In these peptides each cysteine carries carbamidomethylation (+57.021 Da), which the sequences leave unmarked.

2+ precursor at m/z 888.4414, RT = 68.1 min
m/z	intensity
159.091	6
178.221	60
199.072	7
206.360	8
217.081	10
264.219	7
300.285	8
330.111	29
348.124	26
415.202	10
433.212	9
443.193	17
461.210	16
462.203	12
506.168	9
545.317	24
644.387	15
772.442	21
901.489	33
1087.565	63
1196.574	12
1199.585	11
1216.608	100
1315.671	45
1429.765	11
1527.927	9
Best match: ESMLVEWEQVK(gg)QR (99%)
Mods: a diglycine remnant of ubiquitin on K11 | Monoisotopic mass: 1774.8672 Da | Mass error: +0.6 ppm | Bonds covered: 9 of 12 | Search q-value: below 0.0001 | Neutral mass: 1774.868 Da
Peaks accounted for: y3 +K(gg)QR 545.317, y4 +V 644.387, y5 +Q 772.442, y6 +E 901.489, y7 +W 1087.565, y8 +E 1216.608, y9 +V 1315.671, b2 +ES 217.081, b3 +M 348.124, b4 +L 461.210, y8-NH3 1199.585, b2-H2O 199.072, b3-H2O 330.111, b4-H2O 443.193, a4 433.212, immonium W 159.091

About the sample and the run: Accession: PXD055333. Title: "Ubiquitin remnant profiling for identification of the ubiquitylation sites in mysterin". Organism(s): Homo sapiens. Sample details: strain: HEK293T; material: cells; extract: K-ε-GG ubiquitin remnant peptide enrichment. Enzyme: trypsin. Fragmentation: HCD; instrument: Orbitrap Fusion Lumos.